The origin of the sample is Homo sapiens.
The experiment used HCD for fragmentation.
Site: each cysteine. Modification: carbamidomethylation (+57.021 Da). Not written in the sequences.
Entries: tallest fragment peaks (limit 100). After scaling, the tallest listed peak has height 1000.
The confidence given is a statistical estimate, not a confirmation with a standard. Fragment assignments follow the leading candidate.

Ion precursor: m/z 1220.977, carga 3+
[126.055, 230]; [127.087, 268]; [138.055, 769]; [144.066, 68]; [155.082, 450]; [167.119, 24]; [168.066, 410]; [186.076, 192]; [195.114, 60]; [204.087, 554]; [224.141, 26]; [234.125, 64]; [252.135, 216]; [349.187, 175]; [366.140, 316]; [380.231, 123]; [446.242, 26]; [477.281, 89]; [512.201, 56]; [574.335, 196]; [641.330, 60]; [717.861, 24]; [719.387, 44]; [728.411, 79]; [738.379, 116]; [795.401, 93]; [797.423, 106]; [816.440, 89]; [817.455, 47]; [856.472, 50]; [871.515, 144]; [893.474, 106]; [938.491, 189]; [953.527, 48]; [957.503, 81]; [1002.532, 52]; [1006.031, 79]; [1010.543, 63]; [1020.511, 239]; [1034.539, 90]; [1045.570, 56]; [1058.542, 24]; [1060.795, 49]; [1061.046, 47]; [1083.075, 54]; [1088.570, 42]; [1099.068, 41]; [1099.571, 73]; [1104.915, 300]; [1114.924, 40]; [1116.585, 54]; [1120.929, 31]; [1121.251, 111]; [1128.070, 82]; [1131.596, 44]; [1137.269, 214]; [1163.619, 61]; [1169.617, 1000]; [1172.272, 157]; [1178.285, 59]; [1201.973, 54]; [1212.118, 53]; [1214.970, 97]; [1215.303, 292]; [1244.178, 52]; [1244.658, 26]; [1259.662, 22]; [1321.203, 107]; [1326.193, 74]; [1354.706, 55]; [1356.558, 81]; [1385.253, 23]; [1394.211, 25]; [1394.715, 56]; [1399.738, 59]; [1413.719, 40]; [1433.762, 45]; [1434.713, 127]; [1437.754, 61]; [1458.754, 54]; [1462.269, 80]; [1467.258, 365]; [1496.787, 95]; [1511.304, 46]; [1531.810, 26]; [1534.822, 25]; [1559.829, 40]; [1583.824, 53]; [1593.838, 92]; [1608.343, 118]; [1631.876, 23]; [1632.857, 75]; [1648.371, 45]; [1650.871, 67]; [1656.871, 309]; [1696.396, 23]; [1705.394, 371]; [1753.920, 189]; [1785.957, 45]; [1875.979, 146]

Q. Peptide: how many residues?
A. It has 38 residues.

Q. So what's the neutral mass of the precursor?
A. Taking the proton mass 1.00728 off the m/z and then multiplying by 3 gives 3659.909 Da.

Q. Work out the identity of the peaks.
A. 641.33 [y6]; 738.38 [y7 +P]; 795.40 [y8 +G]; 1020.51 [y10 +PQ]; 1399.74 [y14]; 1496.79 [y15 +P]; 1593.84 [y16 +P]; 797.42 [y16++]; 1650.87 [y17 +G]; 1875.98 [y19 +PQ]; 938.49 [y19++]; 1002.53 [y20++ +K]; 1116.59 [y23++ +GGN]; 1326.19 [y27++]; 1354.71 [y28++ +G]; 1467.26 [y30++ +PQ]; 1559.83 [y32++ +GK]; 1608.34 [y33++ +P]; 1656.87 [y34++ +P]; 1705.39 [y35++ +P]; 1137.27 [y35+++]; 1753.92 [y36++ +P]; 1169.62 [y36+++]; 1201.97 [y37+++ +P]; 155.08 [b2 +GP]; 252.14 [b3 +P]; 349.19 [b4 +P]; 446.24 [b5 +P]; 728.41 [b8 +PGK]; 953.53 [b10 +PQ]; 1010.54 [b11 +G]; 1785.96 [b19]; 893.47 [b19++]; 1006.03 [b21++ +PQ]; 1034.54 [b22++ +G]; 1083.08 [b23++ +P]; 1131.60 [b24++ +P]; 1321.20 [b28++]; 1433.76 [b30++ +PQ]; 1462.27 [b31++ +G]; 1632.86 [y17-H2O]; 1458.75 [y30-NH3++]; 1648.37 [y34-NH3++]; 1696.40 [y35-H2O++]; 234.13 [b3-H2O]; 127.09 [a2]; 224.14 [a3]; 1214.97 [precursor-H2O+++]; 1215.30 [precursor-NH3+++]; 167.12 [internal PP-CO]; 195.11 [internal PP]; 380.23 [internal PPGK]; 477.28 [internal PPPGK]; 574.34 [internal PPPPGK]

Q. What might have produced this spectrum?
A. GPPPPPGKPQGPPPQGGNKPQGPPPPGKPQGPPPQGDK (near certain)